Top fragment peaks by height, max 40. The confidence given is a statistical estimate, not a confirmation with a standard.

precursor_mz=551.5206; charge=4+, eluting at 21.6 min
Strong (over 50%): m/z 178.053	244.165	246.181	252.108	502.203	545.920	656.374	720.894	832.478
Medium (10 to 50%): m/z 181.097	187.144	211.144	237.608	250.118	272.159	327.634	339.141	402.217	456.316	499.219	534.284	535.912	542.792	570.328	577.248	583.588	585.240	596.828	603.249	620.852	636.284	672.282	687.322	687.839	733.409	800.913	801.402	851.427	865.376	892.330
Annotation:
246.181: y2
456.316: y4
832.478: y8
570.328: y10^2
620.852: y11^2
656.374: y12^2
720.894: y13^2
800.913: y14^2
851.427: y15^2
252.108: b2
339.141: b3
502.203: b4
603.249: b5
892.330: b7
585.240: b5-H2O
865.376: b15-H2O^2
211.144: internal-PI
244.165: internal-K(+42.01)T-CO
272.159: internal-K(+42.01)T
Putative peptide: HNSYTC(+57.02)EATHK(+42.01)TSTSPIVK
Chance of being right: 85%
Close rivals: other (prob. 15%)
PTMs: carbamidomethylation on C6 and acetylation on K11
Elemental formula: C93H147N27O33S
Monoisotopic mass: 2202.0375 Da
Precursor error: +7.1 ppm
Intensity explained: 55%
Bond coverage: 11 of 18
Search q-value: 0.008

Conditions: Digestion of the proteins employed trypsin. The spectra come from Q Exactive, and fragmentation was by HCD.